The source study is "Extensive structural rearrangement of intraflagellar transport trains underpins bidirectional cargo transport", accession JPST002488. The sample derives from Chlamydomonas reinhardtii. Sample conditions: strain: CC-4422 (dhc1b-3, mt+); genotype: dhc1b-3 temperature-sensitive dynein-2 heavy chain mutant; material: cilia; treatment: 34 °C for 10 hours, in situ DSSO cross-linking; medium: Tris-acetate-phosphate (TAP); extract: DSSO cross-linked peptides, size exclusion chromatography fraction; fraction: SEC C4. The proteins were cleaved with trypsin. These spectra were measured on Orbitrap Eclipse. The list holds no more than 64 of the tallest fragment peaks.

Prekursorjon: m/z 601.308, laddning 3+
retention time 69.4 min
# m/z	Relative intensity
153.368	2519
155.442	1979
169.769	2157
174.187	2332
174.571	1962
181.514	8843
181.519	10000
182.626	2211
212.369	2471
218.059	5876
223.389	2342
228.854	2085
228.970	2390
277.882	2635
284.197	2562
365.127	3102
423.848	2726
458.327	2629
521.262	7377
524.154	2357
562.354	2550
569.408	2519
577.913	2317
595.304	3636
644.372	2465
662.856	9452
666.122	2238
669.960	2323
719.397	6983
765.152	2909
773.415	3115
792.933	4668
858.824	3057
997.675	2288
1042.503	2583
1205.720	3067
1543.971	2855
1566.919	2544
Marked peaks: y5 at 644.372, y6 at 773.415, y8++ at 521.262, y11++ at 662.856, y12++ at 719.397, y13++ at 792.933, b2 at 218.059, b3 at 365.127, prec-H2O+++ at 595.304, LGL internal at 284.197
Matches: {"C(cam)GFLGLLHMEIVQER": "high"}
Modifications: carbamidomethylation on C1 | Molecular formula: C79H128N22O22S2 | Protein match: Translation factor GUF1 homolog, chloroplastic (CHLRE_03g165000v5, A0A2K3DWN1)